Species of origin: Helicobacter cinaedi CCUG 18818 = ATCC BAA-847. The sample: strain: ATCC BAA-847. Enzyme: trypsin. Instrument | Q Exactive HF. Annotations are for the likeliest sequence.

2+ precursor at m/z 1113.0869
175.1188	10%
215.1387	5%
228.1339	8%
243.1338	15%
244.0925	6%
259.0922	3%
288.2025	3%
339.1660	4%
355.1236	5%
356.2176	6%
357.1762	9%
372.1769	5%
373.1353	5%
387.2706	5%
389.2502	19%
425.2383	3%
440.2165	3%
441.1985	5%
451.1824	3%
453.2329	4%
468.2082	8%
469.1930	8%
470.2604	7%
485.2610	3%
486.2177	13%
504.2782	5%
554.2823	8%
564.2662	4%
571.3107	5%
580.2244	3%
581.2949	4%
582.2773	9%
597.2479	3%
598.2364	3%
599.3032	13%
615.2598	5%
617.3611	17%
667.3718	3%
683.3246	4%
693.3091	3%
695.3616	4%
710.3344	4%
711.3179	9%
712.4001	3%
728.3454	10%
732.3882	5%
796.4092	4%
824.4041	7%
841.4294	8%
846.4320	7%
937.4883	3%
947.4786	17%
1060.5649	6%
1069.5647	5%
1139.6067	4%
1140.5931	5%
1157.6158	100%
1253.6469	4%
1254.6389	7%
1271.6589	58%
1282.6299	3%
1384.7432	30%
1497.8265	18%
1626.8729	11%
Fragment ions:
175.1188  y1
215.1387  a2
228.1339  internal NL
243.1338  b2
244.0925  internal EN
259.0922  internal EE
288.2025  y2
339.1660  internal ENL-H2O
355.1236  internal EEN-H2O
356.2176  internal LEL
357.1762  internal ENL
372.1769  b3
373.1353  internal EEN
389.2502  y3
468.2082  b4-H2O
469.1930  b4-NH3
470.2604  internal NLEL
486.2177  b4
504.2782  y4
571.3107  a5
581.2949  b5-H2O
582.2773  b5-NH3
599.3032  b5
617.3611  y5
710.3344  b6-H2O
711.3179  b6-NH3
728.3454  b6
732.3882  y6
824.4041  b7-NH3
841.4294  b7
846.4320  y7
937.4883  b8-NH3
947.4786  y8
1060.5649  y9
1139.6067  y10-H2O
1140.5931  y10-NH3
1157.6158  y10
1253.6469  y11-H2O
1254.6389  y11-NH3
1271.6589  y11
1384.7432  y12
1497.8265  y13
1626.8729  y14
Proposed peptide: LEENLELLNPITNDLDTLR (prob. 0.99)
Error: +0.2 ppm; Share of listed intensity explained: 86%; Bond coverage: 17 of 18; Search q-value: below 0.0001; Taxon: Helicobacter cinaedi; Observed mass: 2224.159 Da